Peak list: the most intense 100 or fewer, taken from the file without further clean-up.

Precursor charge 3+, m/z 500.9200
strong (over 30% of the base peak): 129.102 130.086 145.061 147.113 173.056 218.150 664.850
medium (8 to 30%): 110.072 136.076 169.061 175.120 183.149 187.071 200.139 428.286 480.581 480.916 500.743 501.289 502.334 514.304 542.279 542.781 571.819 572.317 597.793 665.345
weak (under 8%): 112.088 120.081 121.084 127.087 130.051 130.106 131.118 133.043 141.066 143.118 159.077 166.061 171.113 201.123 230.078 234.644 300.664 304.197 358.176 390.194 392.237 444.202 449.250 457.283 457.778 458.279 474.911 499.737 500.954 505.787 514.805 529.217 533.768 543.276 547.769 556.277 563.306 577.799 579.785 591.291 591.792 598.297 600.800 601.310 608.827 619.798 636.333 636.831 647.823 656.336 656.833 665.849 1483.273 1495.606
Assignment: (carb)-EGEDNSKRNPIAK (confidence 0.99)
Theoretical neutral mass: 1499.7328 Da
Mass error: +3.6 ppm
Explained intensity: 57%
Cleavages seen: 8 of 12
Peaks accounted for: y_1 147.113 | y_2 218.150 | y_4 428.286 | y_8++ 457.283 | y_9++ 514.304 | y_10++ 571.819 | y_11++ 636.333 | y_12++ 664.850 | b_1 173.056 | b_2 230.078 | y_1-H2O 129.102 | y_1-NH3 130.086 | y_2-H2O 200.139 | y_2-NH3 201.123 | y_9-NH3++ 505.787 | y_10-NH3++ 563.306 | y_12-NH3++ 656.336 | a_1 145.061 | int GE-CO 159.077 | int GE-H2O 169.061 | int GE 187.071 | imm. R-NH3 112.088 | y_1-H2O isotope 130.106 | y_9++ isotope 514.805 | y_10++ isotope 572.317 | y_11++ isotope 636.831 | y_12-NH3++ isotope 656.833

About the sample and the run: Source organism: Homo sapiens. Experimental condition: material: lung tissue; clinical group: lung squamous cell carcinoma tumor; method: label-free LC-MS/MS, Q Exactive, basic reversed-phase fractionation; fraction: bRPLC fraction 07. Digestion was done with trypsin. Fragmentation was done with HCD.